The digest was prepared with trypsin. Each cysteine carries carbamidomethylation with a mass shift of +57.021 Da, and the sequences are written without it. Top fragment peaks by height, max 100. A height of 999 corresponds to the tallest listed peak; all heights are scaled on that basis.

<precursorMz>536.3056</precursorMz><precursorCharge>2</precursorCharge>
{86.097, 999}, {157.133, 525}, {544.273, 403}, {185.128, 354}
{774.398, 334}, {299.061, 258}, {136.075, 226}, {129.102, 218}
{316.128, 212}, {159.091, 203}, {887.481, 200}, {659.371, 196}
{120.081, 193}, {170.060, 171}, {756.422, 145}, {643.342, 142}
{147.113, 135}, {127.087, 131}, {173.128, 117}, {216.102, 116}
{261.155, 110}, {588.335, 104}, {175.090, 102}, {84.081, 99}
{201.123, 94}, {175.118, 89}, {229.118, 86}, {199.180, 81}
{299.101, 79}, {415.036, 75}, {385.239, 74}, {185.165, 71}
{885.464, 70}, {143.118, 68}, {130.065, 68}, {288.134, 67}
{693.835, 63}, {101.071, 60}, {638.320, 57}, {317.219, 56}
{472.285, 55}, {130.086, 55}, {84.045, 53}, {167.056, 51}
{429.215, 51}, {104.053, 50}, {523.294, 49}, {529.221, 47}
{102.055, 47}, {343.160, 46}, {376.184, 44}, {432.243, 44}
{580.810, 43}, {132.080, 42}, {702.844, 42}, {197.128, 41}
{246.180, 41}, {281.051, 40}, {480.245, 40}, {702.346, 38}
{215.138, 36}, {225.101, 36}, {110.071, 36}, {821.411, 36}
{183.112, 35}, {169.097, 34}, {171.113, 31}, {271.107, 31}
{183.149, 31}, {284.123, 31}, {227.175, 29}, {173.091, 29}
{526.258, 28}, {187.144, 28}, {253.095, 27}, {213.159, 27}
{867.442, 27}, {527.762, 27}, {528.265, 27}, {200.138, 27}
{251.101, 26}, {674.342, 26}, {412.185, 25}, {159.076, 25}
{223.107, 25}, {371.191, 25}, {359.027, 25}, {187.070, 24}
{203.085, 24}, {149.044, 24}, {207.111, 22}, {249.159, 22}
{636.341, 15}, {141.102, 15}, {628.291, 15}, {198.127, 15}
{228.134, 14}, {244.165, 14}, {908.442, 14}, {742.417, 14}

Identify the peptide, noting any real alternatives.
ALIDAGVDAVK
ID confidence: 0.99
Close rivals: none found

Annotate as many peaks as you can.
Imm-K-NH3: 84.081
Imm-L/I: 86.097
y1-H2O+: 129.102
y1-NH3+: 130.086
y1+: 147.113
a2+: 157.133
b2+: 185.128
internal-AGV: 228.134
y2+: 246.180
y3+: 317.219
internal-DAGV: 343.160
y4+: 432.243
y6+: 588.335
y7+: 659.371
y8+: 774.398
y9+: 887.481

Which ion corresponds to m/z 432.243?
The peak at m/z 432.243 is y4+: the last 4 residues (DAVK), charge 1+.

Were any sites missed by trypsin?
Missed sites: 0.

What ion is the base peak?
That's Imm-L/I at m/z 86.097, in other words the immonium ion of leucine or isoleucine.